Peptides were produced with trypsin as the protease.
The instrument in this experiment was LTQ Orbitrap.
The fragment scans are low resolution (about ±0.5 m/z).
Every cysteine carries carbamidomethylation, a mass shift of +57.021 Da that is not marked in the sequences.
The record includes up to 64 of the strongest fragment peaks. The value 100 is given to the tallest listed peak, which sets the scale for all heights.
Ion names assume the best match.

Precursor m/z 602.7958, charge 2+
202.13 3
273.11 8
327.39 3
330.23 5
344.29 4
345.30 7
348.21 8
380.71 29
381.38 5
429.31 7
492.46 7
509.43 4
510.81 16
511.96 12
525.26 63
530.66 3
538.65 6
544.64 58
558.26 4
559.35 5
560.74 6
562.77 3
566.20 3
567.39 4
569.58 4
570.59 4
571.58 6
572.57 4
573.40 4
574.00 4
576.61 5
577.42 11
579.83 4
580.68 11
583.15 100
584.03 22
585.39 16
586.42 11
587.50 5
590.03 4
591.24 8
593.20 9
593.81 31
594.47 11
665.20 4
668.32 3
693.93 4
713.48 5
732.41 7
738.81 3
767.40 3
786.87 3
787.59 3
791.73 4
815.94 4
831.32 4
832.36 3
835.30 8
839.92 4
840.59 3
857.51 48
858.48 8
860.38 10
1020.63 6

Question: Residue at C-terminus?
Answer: K = lysine.

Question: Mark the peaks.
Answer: [(345.30, "y3 +PTK"), (492.46, "y4 +F"), (380.71, "y6++ +HM"), (857.51, "y7 +P"), (429.31, "y7++"), (1020.63, "y8 +Y"), (510.81, "y8++"), (559.35, "y9++ +P"), (348.21, "b3 +SPY"), (713.48, "b6 +PHM"), (860.38, "b7 +F"), (330.23, "b3-H2O"), (593.81, "precursor-H2O++"), (858.48, "y7 M+1")]

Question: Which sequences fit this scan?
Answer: {"SPYPHMFPTK": 0.99}